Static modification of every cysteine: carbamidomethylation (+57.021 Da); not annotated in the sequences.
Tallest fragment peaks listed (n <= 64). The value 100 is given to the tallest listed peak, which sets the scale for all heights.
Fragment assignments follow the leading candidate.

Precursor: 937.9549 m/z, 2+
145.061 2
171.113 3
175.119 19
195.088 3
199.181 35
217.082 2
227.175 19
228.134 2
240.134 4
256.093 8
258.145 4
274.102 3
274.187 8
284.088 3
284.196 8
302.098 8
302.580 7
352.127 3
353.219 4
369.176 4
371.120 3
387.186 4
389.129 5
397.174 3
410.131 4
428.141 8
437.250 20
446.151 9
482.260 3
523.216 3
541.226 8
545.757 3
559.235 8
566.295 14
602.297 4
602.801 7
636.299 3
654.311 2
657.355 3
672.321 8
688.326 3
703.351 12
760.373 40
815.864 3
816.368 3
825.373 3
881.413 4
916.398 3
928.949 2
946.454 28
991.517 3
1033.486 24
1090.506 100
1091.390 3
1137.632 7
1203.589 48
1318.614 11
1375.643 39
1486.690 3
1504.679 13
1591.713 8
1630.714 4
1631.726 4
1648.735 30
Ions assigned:
ion	m/z
y1 +R	175.119
y2 +V	274.187
y3 +Y	437.250
y4 +E	566.295
y5 +H	703.351
y6 +G	760.373
y7 +W	946.454
y8 +S	1033.486
y9 +G	1090.506
y9^2+	545.757
y10 +I	1203.589
y10^2+	602.297
y11 +D	1318.614
y12 +G	1375.643
y12^2+	688.326
y13 +E	1504.679
y14 +S	1591.713
y15 +G	1648.735
y16^2+ +L	881.413
b2 +LL	227.175
b3 +G	284.196
b7	672.321
y15-18	1630.714
y15-18^2+	815.864
b4-18	353.219
b5-18	482.260
b7-18	654.311
a2	199.181
p-18^2+	928.949
internal-GS	145.061
internal-LG	171.113
internal-GH	195.088
internal-SE	217.082
internal-LGS-18	240.134
internal-GSE-18	256.093
internal-LGS	258.145
internal-GSE	274.102
internal-EGD-18	284.088
internal-EGD	302.098
internal-LGSE	387.186
internal-SEGD	389.129
y15-18^2+ isotope	816.368
y15-18 isotope	1631.726
Proposed sequence: LLGSEGDIGSWGHEYVR - 99%
Formula: C83H123N23O27 | Theoretical neutral mass: 1873.8959 Da | Explained intensity: 86% | Bond coverage: 16 of 16 | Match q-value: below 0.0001 | From protein: 26S proteasome non-ATPase regulatory subunit 2 homolog (KK1_014221, A0A151SVH8) | Position in protein: 129-145 | Taxon: Cajanus cajan | Observed mass: 1873.895 Da

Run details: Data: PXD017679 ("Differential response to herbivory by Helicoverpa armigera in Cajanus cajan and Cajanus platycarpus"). The biological material was derived from Cajanus cajan. Conditions of this sample: material: leaf. Protein cleavage by trypsin. Instrument = Q Exactive HF.